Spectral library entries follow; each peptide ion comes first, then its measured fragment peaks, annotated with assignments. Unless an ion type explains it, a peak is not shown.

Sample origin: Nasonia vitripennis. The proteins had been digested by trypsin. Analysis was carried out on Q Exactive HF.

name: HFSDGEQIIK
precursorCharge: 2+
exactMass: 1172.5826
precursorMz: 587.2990
mz: [84.045, 84.081, 86.097, 101.071, 102.055, 110.071, 120.081, 129.102, 130.086, 147.112, 257.136, 260.196, 285.134, 801.320, 889.460, 914.389, 1036.529]
y: [22, 52, 76, 25, 14, 80, 11, 100, 27, 50, 18, 11, 23, 17, 18, 10, 9]
assignment: ["imm. E-H2O", "imm. K-NH3", "imm. L/I", "imm. Q", "imm. E", "imm. H", "imm. F", "y1-H2O", "y1-NH3", "y1", "a2", "y2", "b2", "b7", "y8", "b8", "y9"]
P(correct): 99%

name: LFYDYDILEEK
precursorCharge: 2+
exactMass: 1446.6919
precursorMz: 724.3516
mz: [102.055, 120.081, 129.102, 130.086, 136.076, 147.112, 201.123, 215.139, 229.117, 233.164, 243.132, 251.101, 258.143, 261.159, 276.155, 279.097, 387.187, 392.183, 394.124, 405.198, 426.166, 507.206, 518.282, 557.186, 631.368, 746.392, 909.455, 1024.482, 1187.547, 1334.613]
y: [4, 100, 22, 5, 49, 11, 14, 6, 8, 95, 4, 5, 7, 31, 10, 9, 11, 5, 5, 9, 4, 6, 19, 9, 13, 12, 19, 25, 45, 7]
assignment: ["imm. E", "imm. F", "y1-H2O", "y1-NH3", "imm. Y", "y1", "internal DI-CO", "internal LE-CO", "internal DI", "a2", "internal LE", "internal YD-CO", "y2-H2O", "b2", "y2", "internal YD", "y3-H2O", "internal YDI", "internal DYD", "y3", "internal FYD", "internal DYDI", "y4", "internal YDYD", "y5", "y6", "y7", "y8", "y9", "y10"]
P(correct): 99%

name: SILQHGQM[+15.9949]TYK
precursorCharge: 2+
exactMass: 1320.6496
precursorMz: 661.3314
mz: [101.071, 110.071, 129.102, 130.086, 136.076, 147.113, 173.128, 201.123, 242.149, 310.175, 314.207, 408.703, 411.222, 440.700, 494.260, 495.726, 496.216, 496.719, 529.274, 551.328, 561.275, 579.323, 629.331, 652.335, 652.817, 679.337, 743.339, 764.396, 816.399, 862.374, 880.400, 911.429, 944.451, 990.447, 991.428, 994.470, 1008.453, 1057.543, 1121.528]
y: [6, 23, 55, 20, 31, 30, 100, 81, 29, 16, 25, 5, 5, 18, 4, 6, 6, 7, 7, 14, 36, 6, 58, 10, 18, 31, 45, 5, 33, 5, 50, 4, 6, 5, 7, 4, 12, 16, 17]
assignment: ["imm. Q", "imm. H", "y1-H2O", "y1-NH3", "imm. Y", "y1", "a2", "b2", "internal LQ", "y2", "b3", "y7-CH4SO^2+", "y3", "y7^2+", "y4-CH4SO", "y8-H2O^2+", "y8-NH3^2+", "y8-NH3^2+ isotope", "y9-CH4SO^2+", "a5", "y9^2+", "b5", "prec-CH4SO^2+", "prec-H2O^2+", "prec-NH3^2+", "y6-CH4SO", "y6", "b7", "y7-CH4SO", "y7-H2O", "y7", "b8", "y8-CH4SO", "y8-H2O", "y8-NH3", "b9-H2O", "y8", "y9-CH4SO", "y9"]
P(correct): 99%

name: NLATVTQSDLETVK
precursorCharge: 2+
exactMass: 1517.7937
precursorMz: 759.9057
mz: [129.102, 130.086, 147.112, 157.133, 173.092, 173.128, 183.113, 185.128, 200.139, 201.122, 211.107, 228.134, 281.158, 282.145, 299.171, 347.225, 382.208, 400.218, 476.273, 481.277, 589.358, 704.383, 791.414, 902.448, 919.472, 1020.520, 1119.590, 1220.634, 1273.672, 1291.676]
y: [59, 10, 20, 12, 10, 10, 16, 14, 100, 9, 9, 98, 7, 10, 52, 13, 44, 17, 10, 17, 13, 11, 28, 11, 18, 89, 34, 52, 7, 42]
assignment: ["y1-H2O", "y1-NH3", "y1", "internal LA-CO", "internal AT", "internal TV-CO", "internal TV-H2O", "internal LA", "a2", "internal TV", "b2-NH3", "b2", "b3-H2O", "b3-NH3", "b3", "y3", "b4-H2O", "b4", "y4", "b5-H2O", "y5", "y6", "y7", "y8-NH3", "y8", "y9", "y10", "y11", "y12-H2O", "y12"]
P(correct): 99%

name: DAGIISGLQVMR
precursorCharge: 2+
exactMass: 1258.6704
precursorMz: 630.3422
mz: [143.117, 159.076, 171.112, 175.118, 187.071, 199.179, 201.122, 226.081, 227.174, 242.148, 244.092, 284.196, 306.158, 329.180, 357.175, 405.224, 442.265, 470.261, 533.283, 646.367, 703.390, 773.397, 790.421, 885.492, 903.504, 1016.587]
y: [13, 8, 3, 7, 19, 7, 4, 4, 3, 2, 75, 1, 5, 29, 27, 4, 3, 1, 6, 5, 28, 2, 75, 3, 100, 2]
assignment: ["internal GI-CO", "a2", "internal GI", "y1", "b2", "internal II-CO", "internal IS", "b3-H2O", "internal II", "internal LQ", "b3", "internal GII", "y2", "a4", "b4", "y3", "a5", "b5", "y4", "y5", "y6", "y7-NH3", "y7", "y8-H2O", "y8", "y9"]
P(correct): 99%